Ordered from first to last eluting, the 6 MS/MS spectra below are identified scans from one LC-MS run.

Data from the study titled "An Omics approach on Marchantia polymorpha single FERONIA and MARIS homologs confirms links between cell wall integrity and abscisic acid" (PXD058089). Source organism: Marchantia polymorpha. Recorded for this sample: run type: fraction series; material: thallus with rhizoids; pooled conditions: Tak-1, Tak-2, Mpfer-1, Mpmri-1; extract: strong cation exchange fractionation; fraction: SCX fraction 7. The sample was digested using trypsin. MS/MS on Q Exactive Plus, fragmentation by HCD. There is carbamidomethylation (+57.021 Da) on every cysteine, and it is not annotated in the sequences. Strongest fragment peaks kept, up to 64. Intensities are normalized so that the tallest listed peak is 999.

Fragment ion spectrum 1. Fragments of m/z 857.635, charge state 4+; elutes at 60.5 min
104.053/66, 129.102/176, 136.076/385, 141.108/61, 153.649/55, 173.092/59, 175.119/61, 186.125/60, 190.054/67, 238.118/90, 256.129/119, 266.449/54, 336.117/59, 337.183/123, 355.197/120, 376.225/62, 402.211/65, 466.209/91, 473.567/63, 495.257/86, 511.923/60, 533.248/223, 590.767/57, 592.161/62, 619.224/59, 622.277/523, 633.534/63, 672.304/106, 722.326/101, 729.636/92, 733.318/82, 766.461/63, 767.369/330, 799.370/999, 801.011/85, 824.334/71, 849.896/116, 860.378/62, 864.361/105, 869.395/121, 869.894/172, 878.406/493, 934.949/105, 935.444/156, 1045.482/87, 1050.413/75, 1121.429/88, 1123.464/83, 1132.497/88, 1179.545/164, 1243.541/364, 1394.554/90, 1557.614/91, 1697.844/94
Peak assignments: 175.12 = y1+ +R | 466.21 = y4+ +SGM(ox) | 1243.54 = y12+ | 622.28 = y12++ | 722.33 = y14++ +TV | 799.37 = y16++ +PG | 533.25 = y16+++ | 849.90 = y17++ +T | 878.41 = y18++ +G | 934.95 = y19++ +I | 733.32 = b6+ | 864.36 = b7+ +M | 1050.41 = b9+ +GE | 1394.55 = b13+ | 1557.61 = b14+ +Y | 402.21 = y4-CH4SO+ | 767.37 = y16-CH4SO++ | 869.40 = y18-H2O++ | 869.89 = y18-NH3++ | 1179.55 = y24-H2O++ | 173.09 = AT internal | 238.12 = GTP-H2O internal | 256.13 = GTP internal | 336.12 = N(deam)GY internal | 355.20 = PGTV internal | 104.05 = immonium M | 136.08 = immonium Y | 935.44 = y19++ 13C
Candidate sequences:
1) MKQDTEMGEATN(deam)GYIGTPGTVPVSHAGNDSGM(ox)R picked at isotope +2 | 90%
Calculated mass: 3424.4970 Da; Intensity explained: 73%; Protein match: CASP-like protein 2U1 (P0DH82); Stretches of unproven order: M1-E6, G8-E9, A10-G13, P18-G19, T20-V21, P22-D29, S30-M32

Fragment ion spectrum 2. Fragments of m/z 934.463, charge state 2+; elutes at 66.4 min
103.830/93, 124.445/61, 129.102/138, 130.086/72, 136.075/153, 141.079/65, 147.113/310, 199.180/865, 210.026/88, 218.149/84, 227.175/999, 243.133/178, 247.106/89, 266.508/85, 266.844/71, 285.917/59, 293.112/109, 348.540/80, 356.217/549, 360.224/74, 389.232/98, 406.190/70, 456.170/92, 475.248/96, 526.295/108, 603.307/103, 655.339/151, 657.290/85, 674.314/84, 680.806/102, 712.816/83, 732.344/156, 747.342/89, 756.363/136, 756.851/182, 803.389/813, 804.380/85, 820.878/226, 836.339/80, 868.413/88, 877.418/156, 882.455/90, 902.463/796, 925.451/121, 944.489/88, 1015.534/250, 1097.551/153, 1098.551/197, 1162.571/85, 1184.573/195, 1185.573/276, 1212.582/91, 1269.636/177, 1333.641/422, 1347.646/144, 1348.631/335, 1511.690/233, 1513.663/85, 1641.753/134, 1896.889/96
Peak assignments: 147.11 = y1+ +K | 389.23 = y3+ +LE | 526.30 = y4+ +H | 655.34 = y5+ +E | 882.46 = y7+ +QV | 1098.55 = y9+ +SQ(deam) | 1185.57 = y10+ +S | 1348.63 = y11+ +Y | 1511.69 = y12+ +Y | 756.36 = y12++ | 820.88 = y13++ +E | 877.42 = y14++ +L | 227.18 = b2+ +LL | 356.22 = b3+ +E | 1212.58 = b10+ | 129.10 = y1-H2O+ | 130.09 = y1-NH3+ | 747.34 = y12-H2O++ | 868.41 = y14-H2O++ | 199.18 = a2+ | 1184.57 = a10+ | 925.45 = precursor-NH3++ | 243.13 = LE internal | 293.11 = EY internal | 136.08 = immonium Y
Candidate sequences:
1) LLEYYSSQ(deam)QVEHLEK picked at isotope +1 | 85%
2) LLEYYSSQQ(deam)VEHLEK picked at isotope +1 | 5%
Calculated mass: 1865.9047 Da; Intensity explained: 53%; Stretches of unproven order: S7-Q8, Q9-V10, L13-E14

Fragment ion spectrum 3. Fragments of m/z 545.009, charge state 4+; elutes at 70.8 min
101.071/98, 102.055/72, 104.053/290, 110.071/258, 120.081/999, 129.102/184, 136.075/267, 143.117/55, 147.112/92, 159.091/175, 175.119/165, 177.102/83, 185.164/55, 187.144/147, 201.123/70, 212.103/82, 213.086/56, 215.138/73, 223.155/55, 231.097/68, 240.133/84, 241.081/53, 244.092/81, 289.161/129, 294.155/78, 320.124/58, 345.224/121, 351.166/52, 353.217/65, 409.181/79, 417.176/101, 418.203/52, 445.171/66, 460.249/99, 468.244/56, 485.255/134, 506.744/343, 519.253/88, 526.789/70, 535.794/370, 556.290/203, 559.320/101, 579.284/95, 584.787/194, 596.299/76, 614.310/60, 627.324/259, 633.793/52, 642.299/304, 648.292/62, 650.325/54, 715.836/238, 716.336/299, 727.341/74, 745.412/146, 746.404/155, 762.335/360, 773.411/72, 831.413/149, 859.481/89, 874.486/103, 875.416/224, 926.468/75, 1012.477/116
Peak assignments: 175.12 = y1+ +R | 289.16 = y2+ +N | 418.20 = y3+ +E | 519.25 = y4+ +T | 648.29 = y5+ +E | 762.34 = y6+ +N | 875.42 = y7+ +I | 1012.48 = y8+ +H | 506.74 = y8++ | 584.79 = y10++ +GV | 642.30 = y11++ +D | 715.84 = y12++ +F | 614.31 = b5+ | 633.79 = y11-NH3++ | 240.13 = b2-H2O+ | 353.22 = b3-H2O+ | 468.24 = b4-H2O+ | 596.30 = b5-H2O+ | 727.34 = b6-H2O+ | 102.06 = a1+ | 213.09 = ET-H2O internal | 231.10 = ET internal | 244.09 = DQ internal | 294.16 = GVH internal | 320.12 = FDG internal | 409.18 = DGVH internal | 101.07 = immonium Q | 104.05 = immonium M | 110.07 = immonium H | 120.08 = immonium F | 716.34 = y12++ 13C
Candidate sequences:
1) EKIDQMFDGVHINETENR picked at isotope +2 | 99%
Calculated mass: 2174.0062 Da; Intensity explained: 57%; Stretches of unproven order: E1-Q5, G9-V10

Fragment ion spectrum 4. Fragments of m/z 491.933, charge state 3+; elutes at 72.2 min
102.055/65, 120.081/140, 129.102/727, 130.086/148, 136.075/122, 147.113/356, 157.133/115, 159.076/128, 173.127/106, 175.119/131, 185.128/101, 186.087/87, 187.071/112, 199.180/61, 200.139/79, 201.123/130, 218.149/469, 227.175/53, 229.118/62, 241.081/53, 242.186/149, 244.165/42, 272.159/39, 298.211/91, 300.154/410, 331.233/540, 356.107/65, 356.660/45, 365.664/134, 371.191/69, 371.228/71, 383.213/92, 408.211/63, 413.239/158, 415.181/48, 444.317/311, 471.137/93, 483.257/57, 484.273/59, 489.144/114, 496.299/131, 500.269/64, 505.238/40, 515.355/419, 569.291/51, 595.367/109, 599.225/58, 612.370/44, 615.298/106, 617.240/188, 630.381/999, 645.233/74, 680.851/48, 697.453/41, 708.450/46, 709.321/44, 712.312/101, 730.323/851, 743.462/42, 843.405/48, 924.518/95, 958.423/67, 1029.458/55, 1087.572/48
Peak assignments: 147.11 = y1+ +K | 218.15 = y2+ +A | 331.23 = y3+ +L | 444.32 = y4+ +I | 515.36 = y5+ +A | 630.38 = y6+ +D | 743.46 = y7+ +I | 242.19 = b2+ +LK | 371.23 = b3+ +E | 500.27 = b4+ +E | 615.30 = b5+ +D | 730.32 = b6+ +D | 365.66 = b6++ | 843.41 = b7+ +I | 958.42 = b8+ +D | 1029.46 = b9+ +A | 129.10 = y1-H2O+ | 130.09 = y1-NH3+ | 200.14 = y2-H2O+ | 201.12 = y2-NH3+ | 612.37 = y6-H2O+ | 712.31 = b6-H2O+ | 356.66 = b6-H2O++ | 157.13 = AI-CO internal | 159.08 = DA-CO internal | 185.13 = AI internal | 187.07 = DA internal | 199.18 = IL-CO internal | 227.18 = IL internal | 229.12 = DI internal | 298.21 = AIL internal | 300.15 = IDA internal | 413.24 = IDAI internal | 415.18 = DIDA internal | 489.14 = EEDD internal | 102.06 = immonium E
Candidate sequences:
1) LKEEDDIDAILAK picked at isotope +1 | 99%
Calculated mass: 1471.7770 Da; Intensity explained: 77%; Stretches of unproven order: L1-K2

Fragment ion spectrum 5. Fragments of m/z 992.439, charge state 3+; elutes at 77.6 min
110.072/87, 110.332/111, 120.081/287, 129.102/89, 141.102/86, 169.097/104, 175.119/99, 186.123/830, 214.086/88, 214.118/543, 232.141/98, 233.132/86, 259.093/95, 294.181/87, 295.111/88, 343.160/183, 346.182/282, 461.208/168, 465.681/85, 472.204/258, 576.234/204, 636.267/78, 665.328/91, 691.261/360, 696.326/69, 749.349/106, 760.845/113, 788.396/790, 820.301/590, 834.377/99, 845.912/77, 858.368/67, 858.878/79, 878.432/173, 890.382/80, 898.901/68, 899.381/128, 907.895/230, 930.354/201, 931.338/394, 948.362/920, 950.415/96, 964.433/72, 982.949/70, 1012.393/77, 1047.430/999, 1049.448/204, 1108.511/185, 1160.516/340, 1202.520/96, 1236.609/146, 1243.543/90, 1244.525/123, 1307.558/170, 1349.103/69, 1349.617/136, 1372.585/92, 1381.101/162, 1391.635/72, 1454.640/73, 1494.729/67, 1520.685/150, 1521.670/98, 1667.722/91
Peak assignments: 175.12 = y1+ +R | 232.14 = y2+ +G | 346.18 = y3+ +N | 461.21 = y4+ +D | 576.23 = y5+ +D | 691.26 = y6+ +D | 820.30 = y7+ +E | 948.36 = y8+ +Q | 1047.43 = y9+ +V | 1160.52 = y10+ +I | 1307.56 = y11+ +M(ox) | 1202.52 = y21++ | 1381.10 = y24++ +EEV | 214.12 = b2+ +NV | 343.16 = b3+ +E | 472.20 = b4+ +E | 878.43 = b8+ | 1391.64 = b13+ | 696.33 = b13++ | 1520.69 = b14+ +E | 760.85 = b14++ | 834.38 = b15++ +F | 907.90 = b16++ +M(ox) | 964.43 = b17++ +I | 930.35 = y8-H2O+ | 931.34 = y8-NH3+ | 465.68 = y8-H2O++ | 1243.54 = y22-NH3++ | 1349.10 = y24-CH4SO++ | 1372.59 = y24-NH3++ | 898.90 = b16-H2O++ | 899.38 = b16-NH3++ | 186.12 = a2+ | 259.09 = EE internal | 295.11 = FM(ox) internal | 110.07 = immonium H | 120.08 = immonium F
Candidate sequences:
1) NVEEVGLHPGTEEEFM(ox)IVQEDDDNGR picked at isotope +1 | 99%
Calculated mass: 2973.2934 Da; Intensity explained: 73%; Stretches of unproven order: N1-V2, G6-H8, P9-E13

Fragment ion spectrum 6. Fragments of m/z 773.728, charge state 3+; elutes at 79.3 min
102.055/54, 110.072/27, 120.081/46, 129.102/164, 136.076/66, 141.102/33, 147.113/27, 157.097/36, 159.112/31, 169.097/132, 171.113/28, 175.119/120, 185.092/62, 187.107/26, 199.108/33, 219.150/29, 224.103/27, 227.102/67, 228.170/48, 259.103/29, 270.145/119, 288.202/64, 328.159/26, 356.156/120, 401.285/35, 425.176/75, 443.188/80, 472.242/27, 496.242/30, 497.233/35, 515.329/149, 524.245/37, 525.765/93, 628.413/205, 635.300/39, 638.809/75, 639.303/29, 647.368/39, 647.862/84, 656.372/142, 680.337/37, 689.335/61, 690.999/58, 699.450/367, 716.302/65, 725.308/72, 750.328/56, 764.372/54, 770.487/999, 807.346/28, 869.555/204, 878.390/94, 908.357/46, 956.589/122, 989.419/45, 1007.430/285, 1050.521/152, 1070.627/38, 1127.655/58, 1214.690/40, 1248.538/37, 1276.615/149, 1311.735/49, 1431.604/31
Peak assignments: 175.12 = y1+ +R | 288.20 = y2+ +L | 401.29 = y3+ +L | 515.33 = y4+ +N | 628.41 = y5+ +L | 699.45 = y6+ +A | 770.49 = y7+ +A | 869.56 = y8+ +V | 956.59 = y9+ +S | 1070.63 = y10+ +N | 1127.66 = y11+ +G | 1214.69 = y12+ +S | 1311.74 = y13+ +P | 656.37 = y13++ | 228.17 = b2+ +VK | 472.24 = b4+ +ED | 635.30 = b5+ +Y | 750.33 = b6+ +D | 807.35 = b7+ +G | 878.39 = b8+ +A | 1007.43 = b9+ +E | 1248.54 = b12+ +PSG | 725.31 = b14++ +NS | 647.37 = y13-H2O++ | 647.86 = y13-NH3++ | 989.42 = b9-H2O+ | 1431.60 = b14-H2O+ | 716.30 = b14-H2O++ | 157.10 = PS-CO internal | 159.11 = SV-CO internal | 169.10 = SV-H2O internal | 171.11 = VA internal | 185.09 = PS internal | 187.11 = SV internal | 199.11 = EP-CO internal | 227.10 = EP internal | 259.10 = SGN internal | 356.16 = PSGN internal | 443.19 = PSGNS internal | 102.06 = immonium E | 136.08 = immonium Y
Candidate sequences:
1) VKEDYDGAEPSGNSVAALNLLR picked at isotope +1 | 99%
Calculated mass: 2317.1550 Da; Intensity explained: 75%; Stretches of unproven order: V1-K2, E3-D4